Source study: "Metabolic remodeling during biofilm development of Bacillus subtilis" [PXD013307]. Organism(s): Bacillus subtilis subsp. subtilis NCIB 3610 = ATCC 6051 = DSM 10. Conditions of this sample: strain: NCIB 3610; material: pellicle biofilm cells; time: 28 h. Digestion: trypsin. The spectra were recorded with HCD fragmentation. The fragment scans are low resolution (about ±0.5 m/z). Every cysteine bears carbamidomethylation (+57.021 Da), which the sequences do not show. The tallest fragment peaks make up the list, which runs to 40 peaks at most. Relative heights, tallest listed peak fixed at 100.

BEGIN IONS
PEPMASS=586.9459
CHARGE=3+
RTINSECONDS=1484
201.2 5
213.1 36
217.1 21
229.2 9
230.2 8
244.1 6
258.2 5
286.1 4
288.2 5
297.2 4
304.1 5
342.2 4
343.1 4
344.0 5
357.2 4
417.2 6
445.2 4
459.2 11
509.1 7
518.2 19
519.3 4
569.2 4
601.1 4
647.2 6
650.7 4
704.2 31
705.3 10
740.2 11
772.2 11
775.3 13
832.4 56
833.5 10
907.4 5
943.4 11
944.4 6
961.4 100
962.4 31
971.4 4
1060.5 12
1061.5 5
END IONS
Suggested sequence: TDAGDVTKGELYTNM[+15.9949]K (very likely, 90%)
Molecular formula: C73H119N19O29S
Calculated monoisotopic mass: 1757.8142 Da
Cleavages seen: 6 of 15
Fragment assignments:
  217.1 b2+
  288.2 b3+
  509.1 y4+
  601.1 y10++
  650.7 y11++
  772.2 y14++
  971.4 y8+